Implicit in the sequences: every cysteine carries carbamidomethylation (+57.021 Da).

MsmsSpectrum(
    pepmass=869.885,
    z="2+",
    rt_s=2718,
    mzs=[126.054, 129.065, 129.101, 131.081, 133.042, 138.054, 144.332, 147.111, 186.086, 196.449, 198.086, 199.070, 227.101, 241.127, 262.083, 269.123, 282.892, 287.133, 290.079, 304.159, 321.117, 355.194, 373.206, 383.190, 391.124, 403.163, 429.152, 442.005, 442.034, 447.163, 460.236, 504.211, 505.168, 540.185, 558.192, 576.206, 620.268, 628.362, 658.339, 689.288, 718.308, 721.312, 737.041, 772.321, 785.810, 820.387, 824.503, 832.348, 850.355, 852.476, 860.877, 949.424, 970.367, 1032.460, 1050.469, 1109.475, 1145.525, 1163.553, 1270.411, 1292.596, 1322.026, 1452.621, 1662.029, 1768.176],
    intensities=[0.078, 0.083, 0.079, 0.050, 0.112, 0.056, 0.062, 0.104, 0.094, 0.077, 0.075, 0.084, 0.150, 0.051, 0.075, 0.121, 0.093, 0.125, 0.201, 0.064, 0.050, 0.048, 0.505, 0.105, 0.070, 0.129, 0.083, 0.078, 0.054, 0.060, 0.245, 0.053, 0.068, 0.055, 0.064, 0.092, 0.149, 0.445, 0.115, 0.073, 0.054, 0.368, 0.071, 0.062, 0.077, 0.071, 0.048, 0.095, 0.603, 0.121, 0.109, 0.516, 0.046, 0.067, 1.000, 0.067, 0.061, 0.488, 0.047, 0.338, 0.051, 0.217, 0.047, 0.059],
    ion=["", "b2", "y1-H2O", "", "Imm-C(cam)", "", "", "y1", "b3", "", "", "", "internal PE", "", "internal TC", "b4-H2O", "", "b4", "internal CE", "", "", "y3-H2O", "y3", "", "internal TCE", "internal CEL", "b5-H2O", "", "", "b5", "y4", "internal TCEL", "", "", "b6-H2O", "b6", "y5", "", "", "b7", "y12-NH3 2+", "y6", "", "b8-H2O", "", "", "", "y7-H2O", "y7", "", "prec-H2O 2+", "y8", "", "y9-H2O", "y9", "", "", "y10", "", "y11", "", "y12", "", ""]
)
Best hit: AGGTCELTVETCSPEK
Estimated probability: 99%
Modifications: only the fixed ones
Molecular formula: C69H115N19O29S2
Calculated mass: 1737.7550 Da
Matched intensity: 73%
Bond coverage: 13 of 15
Protein match: CD59 glycoprotein-like (ly97.3, A0A671XKD6)
Order taken from the database: A1-G2, P14-E15

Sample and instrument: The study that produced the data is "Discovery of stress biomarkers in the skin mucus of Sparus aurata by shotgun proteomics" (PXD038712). The sample was taken from Sparus aurata. Experimental condition: material: skin mucus; treatment: hypoxia. Digestion: trypsin. Instrument for these spectra: Q Exactive.